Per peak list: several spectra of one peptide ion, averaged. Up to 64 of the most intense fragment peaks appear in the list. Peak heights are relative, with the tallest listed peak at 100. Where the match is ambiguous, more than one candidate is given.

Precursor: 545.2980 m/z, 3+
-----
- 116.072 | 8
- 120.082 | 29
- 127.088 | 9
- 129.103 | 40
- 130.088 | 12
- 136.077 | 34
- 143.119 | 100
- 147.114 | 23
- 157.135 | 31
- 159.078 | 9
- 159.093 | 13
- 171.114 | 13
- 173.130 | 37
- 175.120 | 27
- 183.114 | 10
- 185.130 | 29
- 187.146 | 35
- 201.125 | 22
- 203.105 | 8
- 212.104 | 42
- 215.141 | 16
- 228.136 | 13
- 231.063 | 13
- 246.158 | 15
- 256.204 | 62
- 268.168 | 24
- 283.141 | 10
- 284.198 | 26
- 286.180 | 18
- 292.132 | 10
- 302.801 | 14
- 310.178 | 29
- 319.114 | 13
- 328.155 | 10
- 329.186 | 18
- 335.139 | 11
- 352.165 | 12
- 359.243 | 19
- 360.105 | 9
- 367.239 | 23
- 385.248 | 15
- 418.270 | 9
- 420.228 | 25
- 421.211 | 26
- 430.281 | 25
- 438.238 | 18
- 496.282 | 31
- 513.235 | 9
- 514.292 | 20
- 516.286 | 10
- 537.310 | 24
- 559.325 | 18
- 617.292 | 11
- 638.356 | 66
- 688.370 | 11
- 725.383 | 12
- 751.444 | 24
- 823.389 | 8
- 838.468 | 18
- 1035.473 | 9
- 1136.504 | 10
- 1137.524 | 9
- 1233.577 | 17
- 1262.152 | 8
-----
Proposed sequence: [+57.0215]-ILTEPNASITVQYK
How sure: 0.99
Modifications: carbamidomethylation on the N-terminus
Formula: C73H120N18O24
Explained intensity: 66%
Protein's organism: Escherichia coli
Fragment assignments: y1-H2O 129.10; y1-NH3 130.09; imm. Y 136.08; a1 143.12; y1 147.11; internal AS 159.08; b1 171.11; internal SI-CO 173.13; internal SI-H2O 183.11; internal LT-CO 187.15; internal SI 201.13; internal PN 212.10; internal LT 215.14; internal VQ 228.14; a2 256.20; internal PNA 283.14; b2 284.20; internal QY 292.13; y2 310.18; internal TEP 328.16; internal TVQ 329.19; b3-H2O 367.24; b3 385.25; y3-H2O 420.23; y3-NH3 421.21; y3 438.24; b4-H2O 496.28; b4 514.29; y4 537.31; y5 638.36; b6 725.38; y6 751.44; y7 838.47

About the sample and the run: The sample under study is from Escherichia coli. Method used for fragmentation: HCD.